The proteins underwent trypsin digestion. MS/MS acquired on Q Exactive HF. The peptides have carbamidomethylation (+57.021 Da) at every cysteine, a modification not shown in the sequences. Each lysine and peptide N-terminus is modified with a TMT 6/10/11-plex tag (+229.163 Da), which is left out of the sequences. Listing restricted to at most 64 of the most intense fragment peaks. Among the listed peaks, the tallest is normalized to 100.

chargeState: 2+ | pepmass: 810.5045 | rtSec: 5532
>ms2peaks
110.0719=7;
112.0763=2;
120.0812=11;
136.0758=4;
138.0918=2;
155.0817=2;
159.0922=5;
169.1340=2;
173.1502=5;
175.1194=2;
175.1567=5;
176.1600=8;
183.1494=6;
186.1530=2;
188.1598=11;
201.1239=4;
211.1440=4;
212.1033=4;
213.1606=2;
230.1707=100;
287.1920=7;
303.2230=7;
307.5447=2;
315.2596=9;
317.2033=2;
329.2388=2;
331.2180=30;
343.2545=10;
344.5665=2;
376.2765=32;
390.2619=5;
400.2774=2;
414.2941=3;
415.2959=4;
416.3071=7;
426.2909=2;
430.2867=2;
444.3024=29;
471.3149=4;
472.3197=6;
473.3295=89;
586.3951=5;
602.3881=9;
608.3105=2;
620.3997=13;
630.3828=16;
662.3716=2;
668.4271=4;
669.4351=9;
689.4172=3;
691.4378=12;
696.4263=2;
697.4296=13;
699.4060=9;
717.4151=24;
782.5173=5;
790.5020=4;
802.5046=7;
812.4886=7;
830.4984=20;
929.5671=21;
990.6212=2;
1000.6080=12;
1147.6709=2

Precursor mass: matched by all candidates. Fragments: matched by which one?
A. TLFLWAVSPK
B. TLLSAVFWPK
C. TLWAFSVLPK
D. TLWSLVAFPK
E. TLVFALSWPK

Answer D: TLWSLVAFPK. The matched b and y ions number 5 for A, 5 for B, 7 for C, 14 for D and 5 for E.

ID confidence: 99%
Fragment assignments: 120.0812 = imm F, 159.0922 = imm W, 201.1239 = int(SL), 213.1606 = int(LV), 230.1707 = cleaved tag, 303.2230 = a1+, 331.2180 = b1+, 376.2765 = y1+, 416.3071 = a2+, 426.2909 = b2-H2O+, 444.3024 = b2+, 473.3295 = y2+, 602.3881 = a3+, 620.3997 = y3+, 630.3828 = b3+, 689.4172 = a4+, 691.4378 = y4+, 699.4060 = b4-H2O+, 717.4151 = b4+, 790.5020 = y5+, 802.5046 = a5+, 812.4886 = b5-H2O+, 830.4984 = b5+, 929.5671 = b6+, 990.6212 = y7+, 1000.6080 = b7+, 1147.6709 = b8+